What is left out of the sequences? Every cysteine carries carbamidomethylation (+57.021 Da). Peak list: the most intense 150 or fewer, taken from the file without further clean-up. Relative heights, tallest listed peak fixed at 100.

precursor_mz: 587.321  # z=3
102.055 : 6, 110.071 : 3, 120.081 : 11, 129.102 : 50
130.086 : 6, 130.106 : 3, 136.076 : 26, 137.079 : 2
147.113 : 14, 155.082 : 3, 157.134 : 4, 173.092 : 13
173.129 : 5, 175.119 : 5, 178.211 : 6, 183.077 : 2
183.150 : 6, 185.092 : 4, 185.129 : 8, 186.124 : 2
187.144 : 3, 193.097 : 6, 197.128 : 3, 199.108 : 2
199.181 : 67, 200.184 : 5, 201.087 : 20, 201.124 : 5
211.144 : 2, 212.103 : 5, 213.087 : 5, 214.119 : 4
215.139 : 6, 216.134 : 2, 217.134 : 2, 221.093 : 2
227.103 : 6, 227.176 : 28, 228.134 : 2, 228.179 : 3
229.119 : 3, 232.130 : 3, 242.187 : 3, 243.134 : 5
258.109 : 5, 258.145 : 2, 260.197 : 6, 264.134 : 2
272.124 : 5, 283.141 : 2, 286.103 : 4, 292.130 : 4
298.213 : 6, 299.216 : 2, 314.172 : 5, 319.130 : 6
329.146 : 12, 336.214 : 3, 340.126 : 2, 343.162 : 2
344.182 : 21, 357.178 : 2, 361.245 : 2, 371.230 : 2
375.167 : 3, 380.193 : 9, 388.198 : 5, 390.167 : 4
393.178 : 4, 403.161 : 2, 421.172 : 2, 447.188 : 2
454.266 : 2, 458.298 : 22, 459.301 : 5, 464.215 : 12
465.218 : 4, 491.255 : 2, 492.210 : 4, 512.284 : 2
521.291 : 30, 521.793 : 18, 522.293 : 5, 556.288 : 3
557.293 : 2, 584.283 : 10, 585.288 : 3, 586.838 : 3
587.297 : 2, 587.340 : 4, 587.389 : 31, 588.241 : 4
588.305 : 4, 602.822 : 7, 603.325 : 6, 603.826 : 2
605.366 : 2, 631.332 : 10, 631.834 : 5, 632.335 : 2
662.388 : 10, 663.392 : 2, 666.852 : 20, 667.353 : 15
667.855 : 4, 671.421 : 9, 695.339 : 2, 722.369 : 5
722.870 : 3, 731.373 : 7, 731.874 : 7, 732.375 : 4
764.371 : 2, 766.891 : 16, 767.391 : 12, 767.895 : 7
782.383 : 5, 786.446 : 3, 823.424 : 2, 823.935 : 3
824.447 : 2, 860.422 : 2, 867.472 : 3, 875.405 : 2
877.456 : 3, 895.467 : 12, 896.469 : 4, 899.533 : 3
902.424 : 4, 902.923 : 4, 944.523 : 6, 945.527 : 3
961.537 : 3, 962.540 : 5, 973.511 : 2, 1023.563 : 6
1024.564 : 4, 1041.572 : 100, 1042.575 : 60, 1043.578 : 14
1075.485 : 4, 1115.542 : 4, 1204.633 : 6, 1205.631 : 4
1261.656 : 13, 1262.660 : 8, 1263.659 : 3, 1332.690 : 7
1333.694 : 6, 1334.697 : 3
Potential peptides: unidentified

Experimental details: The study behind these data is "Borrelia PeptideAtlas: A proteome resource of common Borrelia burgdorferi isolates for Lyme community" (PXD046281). Sampled organism(s): Borreliella burgdorferi.